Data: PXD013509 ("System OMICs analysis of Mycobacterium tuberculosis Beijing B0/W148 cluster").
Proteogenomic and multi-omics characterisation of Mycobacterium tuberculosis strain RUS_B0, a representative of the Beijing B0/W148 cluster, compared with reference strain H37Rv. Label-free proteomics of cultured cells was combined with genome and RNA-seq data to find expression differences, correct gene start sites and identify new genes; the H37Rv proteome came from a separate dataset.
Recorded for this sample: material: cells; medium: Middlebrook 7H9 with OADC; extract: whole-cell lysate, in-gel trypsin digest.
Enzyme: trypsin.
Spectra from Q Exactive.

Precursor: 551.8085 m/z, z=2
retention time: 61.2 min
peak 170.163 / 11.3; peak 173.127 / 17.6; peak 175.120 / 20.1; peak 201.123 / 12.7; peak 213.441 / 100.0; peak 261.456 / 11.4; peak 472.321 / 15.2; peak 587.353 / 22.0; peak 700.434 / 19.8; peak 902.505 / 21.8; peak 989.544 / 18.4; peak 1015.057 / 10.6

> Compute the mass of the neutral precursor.
1101.602 Da. Working: subtract the proton mass 1.00728 from the m/z, then multiply by 2.

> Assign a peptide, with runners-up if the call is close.
LSSDLDALLR
How sure: 99%

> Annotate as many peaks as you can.
- 175.120: y1 +R
- 472.321: y4 +ALL
- 587.353: y5 +D
- 700.434: y6 +L
- 902.505: y8 +SD
- 989.544: y9 +S
- 201.123: b2 +LS
- 173.127: a2

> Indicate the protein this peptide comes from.
ECF RNA polymerase sigma factor SigK (sigK, P9WGH7), residues 7 to 16.